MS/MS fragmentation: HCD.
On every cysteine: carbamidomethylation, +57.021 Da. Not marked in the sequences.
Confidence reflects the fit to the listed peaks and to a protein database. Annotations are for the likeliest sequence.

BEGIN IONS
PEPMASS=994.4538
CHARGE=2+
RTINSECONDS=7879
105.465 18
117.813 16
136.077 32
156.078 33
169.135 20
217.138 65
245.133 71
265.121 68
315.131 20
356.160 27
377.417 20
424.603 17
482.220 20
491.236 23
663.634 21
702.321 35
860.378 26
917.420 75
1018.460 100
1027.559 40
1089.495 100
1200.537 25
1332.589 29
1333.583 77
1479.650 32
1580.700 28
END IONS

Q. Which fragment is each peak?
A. y1 = 156.078, y3 = 356.160, y6 = 702.321, y8 = 860.378, y9 = 917.420, y10 = 1018.460, y11 = 1089.495, y13 = 1332.589, y14 = 1479.650, y15 = 1580.700, b2 = 245.133, y12-NH3 = 1200.537, b4-H2O = 491.236, a2 = 217.138, internal YT = 265.121, internal DQA = 315.131, Y immonium = 136.077

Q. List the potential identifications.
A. LMYTFDQATGGTAQFEAH (confidence 99%)

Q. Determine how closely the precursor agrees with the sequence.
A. Calculation gives m/z 994.4464, hence an error of +7.5 ppm.

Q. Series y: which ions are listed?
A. y1, y3, y6, y8, y9, y10, y11, y13, y14 and y15.